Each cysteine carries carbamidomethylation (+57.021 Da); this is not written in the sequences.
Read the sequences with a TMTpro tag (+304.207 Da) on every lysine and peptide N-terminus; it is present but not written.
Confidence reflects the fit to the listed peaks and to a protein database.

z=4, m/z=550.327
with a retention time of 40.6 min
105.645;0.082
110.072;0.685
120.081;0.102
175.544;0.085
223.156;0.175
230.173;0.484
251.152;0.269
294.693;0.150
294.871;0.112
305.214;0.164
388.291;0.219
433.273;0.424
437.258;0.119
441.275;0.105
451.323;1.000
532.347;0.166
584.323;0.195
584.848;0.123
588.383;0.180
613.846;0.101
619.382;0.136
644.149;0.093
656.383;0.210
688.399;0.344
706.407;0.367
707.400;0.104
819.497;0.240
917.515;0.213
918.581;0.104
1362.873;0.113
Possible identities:
  QVSSLVLHIEEAHK, 0.99
Modifications: only the fixed ones; Explained intensity: 72%; Backbone bonds with an ion: 11 of 13; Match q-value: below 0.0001; Protein match: Ras GTPase-activating protein 1 (Rasa1, E9PYG6); Protein positions: 583-596; Organism: Mus musculus; Precursor neutral mass: 2197.279 Da; Order taken from the database: E10-A12
Peak labels:
105.645;0.082 n/a
110.072;0.685 immonium H
120.081;0.102 n/a
175.544;0.085 n/a
223.156;0.175 internal LH-CO
230.173;0.484 n/a
251.152;0.269 internal LH
294.693;0.150 y2++
294.871;0.112 n/a
305.214;0.164 whole tag
388.291;0.219 n/a
433.273;0.424 b1+
437.258;0.119 n/a
441.275;0.105 n/a
451.323;1.000 y1+
532.347;0.166 b2+
584.323;0.195 y7++
584.848;0.123 b8++
588.383;0.180 y2+
613.846;0.101 n/a
619.382;0.136 b3+
644.149;0.093 n/a
656.383;0.210 n/a
688.399;0.344 b4-H2O+
706.407;0.367 b4+
707.400;0.104 n/a
819.497;0.240 b5+
917.515;0.213 y5+
918.581;0.104 b6+
1362.873;0.113 n/a

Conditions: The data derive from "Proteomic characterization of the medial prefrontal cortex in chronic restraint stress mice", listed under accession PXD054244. Material from Mus musculus was analysed. Conditions of this sample: material: medial prefrontal cortex. Digestion enzyme: trypsin. Run on Orbitrap Fusion Lumos.